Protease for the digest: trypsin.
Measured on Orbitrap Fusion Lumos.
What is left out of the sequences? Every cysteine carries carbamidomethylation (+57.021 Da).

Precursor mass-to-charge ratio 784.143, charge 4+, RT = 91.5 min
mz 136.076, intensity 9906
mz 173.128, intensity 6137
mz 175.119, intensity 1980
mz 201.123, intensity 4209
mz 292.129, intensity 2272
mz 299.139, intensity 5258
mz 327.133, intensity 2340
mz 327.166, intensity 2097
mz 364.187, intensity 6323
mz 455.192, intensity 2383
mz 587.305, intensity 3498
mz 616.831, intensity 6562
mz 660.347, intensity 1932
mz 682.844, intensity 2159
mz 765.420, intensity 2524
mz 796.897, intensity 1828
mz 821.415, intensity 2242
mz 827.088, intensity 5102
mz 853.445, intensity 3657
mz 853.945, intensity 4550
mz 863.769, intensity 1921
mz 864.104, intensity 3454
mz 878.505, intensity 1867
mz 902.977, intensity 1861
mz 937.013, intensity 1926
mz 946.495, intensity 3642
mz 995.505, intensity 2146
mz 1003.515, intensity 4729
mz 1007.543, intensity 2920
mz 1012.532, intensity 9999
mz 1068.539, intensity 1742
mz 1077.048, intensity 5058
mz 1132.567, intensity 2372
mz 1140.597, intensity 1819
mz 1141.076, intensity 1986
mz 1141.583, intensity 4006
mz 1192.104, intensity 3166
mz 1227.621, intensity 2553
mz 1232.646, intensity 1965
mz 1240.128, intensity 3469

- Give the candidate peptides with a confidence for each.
  1. SIYYQPTQFNSVLIDHSQPNTIFHQR | very high

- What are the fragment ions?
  [(136.076, "imm(Y)"), (173.128, "a2"), (175.119, "y1"), (201.123, "b2"), (292.129, "internal YQ"), (299.139, "internal YY-CO"), (327.133, "internal YY"), (327.166, "internal QPT"), (364.187, "b3"), (455.192, "internal YYQ"), (587.305, "y4"), (682.844, "y11 2+"), (796.897, "y13 2+"), (827.088, "y21 3+"), (853.445, "y14 2+"), (853.945, "y14 2+ isotope"), (902.977, "y15 2+"), (946.495, "y16 2+"), (995.505, "y8-NH3"), (1003.515, "y17 2+"), (1012.532, "y8"), (1068.539, "y18-NH3 2+"), (1077.048, "y18 2+"), (1132.567, "y19-NH3 2+"), (1140.597, "y9"), (1141.076, "y19 2+"), (1141.583, "y19 2+ isotope"), (1227.621, "y10"), (1240.128, "y21 2+")]

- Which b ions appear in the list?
  b2 and b3.

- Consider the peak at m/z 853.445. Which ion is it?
  That peak, m/z 853.445, is y14 2+: the last 14 residues (LIDHSQPNTIFHQR), charge 2+.

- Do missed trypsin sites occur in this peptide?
  Zero.

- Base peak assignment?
  The ion y8 accounts for m/z 1012.532: the last 8 residues (PNTIFHQR), charge 1+.